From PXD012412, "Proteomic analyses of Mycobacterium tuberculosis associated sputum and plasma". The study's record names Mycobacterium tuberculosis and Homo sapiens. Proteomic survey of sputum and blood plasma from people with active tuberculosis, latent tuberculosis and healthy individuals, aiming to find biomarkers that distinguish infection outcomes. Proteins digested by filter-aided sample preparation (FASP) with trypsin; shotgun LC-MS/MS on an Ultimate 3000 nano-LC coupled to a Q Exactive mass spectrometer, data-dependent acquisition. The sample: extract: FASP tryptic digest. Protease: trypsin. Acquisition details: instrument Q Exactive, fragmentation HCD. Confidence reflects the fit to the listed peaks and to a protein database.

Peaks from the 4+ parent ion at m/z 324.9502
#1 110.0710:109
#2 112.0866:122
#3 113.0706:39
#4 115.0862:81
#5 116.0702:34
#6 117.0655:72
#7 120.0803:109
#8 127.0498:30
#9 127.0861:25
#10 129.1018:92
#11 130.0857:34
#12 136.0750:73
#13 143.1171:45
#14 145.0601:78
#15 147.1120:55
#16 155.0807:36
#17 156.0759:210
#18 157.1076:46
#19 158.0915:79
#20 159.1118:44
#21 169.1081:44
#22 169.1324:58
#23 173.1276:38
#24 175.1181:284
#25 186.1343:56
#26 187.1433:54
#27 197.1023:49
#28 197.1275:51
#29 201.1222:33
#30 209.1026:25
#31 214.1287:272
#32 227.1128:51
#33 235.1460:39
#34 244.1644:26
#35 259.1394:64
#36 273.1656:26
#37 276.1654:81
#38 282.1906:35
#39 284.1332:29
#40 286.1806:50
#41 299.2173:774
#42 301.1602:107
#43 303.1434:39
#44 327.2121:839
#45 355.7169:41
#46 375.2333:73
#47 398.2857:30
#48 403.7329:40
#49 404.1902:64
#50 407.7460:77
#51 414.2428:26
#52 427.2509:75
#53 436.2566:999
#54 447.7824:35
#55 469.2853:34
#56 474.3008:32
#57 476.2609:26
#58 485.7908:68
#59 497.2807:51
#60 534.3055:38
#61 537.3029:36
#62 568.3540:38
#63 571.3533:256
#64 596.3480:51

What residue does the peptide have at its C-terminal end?
Arginine, i.e. R.

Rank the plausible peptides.
RGLVGSRPVVTR
Certainty: 99%

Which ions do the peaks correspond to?
imm. R-NH3 at 112.0866, internal-GS-CO at 117.0655, internal-GS-H2O at 127.0498, internal-GS at 145.0601, y1-H2O at 157.1076, y1-NH3 at 158.0915, internal-PV-CO at 169.1324, internal-VT-CO at 173.1276, y1 at 175.1181, a2 at 186.1343, b2-NH3 at 197.1023, internal-PV at 197.1275, internal-VT at 201.1222, b2 at 214.1287, y2-NH3 at 259.1394, y2 at 276.1654, y5++ at 286.1806, a3 at 299.2173, internal-GSR at 301.1602, b3 at 327.2121, y6-NH3++ at 355.7169, y3 at 375.2333, b8-NH3++ at 403.7329, y7++ at 407.7460, y8-H2O++ at 427.2509, y8++ at 436.2566, y4 at 474.3008, y9++ at 485.7908, y5 at 571.3533